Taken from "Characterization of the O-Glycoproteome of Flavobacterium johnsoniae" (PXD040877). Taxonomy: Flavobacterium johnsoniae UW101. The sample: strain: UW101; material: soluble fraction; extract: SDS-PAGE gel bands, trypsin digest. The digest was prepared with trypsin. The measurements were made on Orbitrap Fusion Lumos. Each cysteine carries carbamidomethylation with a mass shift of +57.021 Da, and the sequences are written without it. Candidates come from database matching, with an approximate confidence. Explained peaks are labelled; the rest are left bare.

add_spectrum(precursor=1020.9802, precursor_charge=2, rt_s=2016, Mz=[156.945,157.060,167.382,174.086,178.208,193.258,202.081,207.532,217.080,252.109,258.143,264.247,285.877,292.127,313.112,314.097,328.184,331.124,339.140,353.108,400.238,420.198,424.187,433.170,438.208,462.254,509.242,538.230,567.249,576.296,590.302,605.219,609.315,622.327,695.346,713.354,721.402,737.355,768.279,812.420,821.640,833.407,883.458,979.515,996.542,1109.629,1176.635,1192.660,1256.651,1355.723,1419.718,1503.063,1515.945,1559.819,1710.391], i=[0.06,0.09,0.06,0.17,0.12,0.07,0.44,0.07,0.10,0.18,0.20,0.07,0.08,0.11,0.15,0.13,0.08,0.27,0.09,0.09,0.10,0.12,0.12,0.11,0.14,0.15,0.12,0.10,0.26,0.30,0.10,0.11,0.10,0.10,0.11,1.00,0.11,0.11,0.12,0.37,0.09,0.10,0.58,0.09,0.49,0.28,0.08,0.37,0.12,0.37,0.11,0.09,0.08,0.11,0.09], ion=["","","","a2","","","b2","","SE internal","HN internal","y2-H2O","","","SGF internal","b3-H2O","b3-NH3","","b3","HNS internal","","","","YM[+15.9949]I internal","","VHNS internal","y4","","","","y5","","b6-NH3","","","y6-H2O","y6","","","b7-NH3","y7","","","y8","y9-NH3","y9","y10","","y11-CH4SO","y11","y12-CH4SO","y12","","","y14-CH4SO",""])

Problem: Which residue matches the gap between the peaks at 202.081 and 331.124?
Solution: The gap is 129.043, which matches glutamate (E), residue mass 129.043.

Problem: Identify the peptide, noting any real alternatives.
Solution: {"NSESGFYM[+15.9949]ILAVHNSVEK": 0.99}

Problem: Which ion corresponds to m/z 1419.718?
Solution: What appears at m/z 1419.718 is y12, namely the last 12 residues (YMILAVHNSVEK), charge 1+.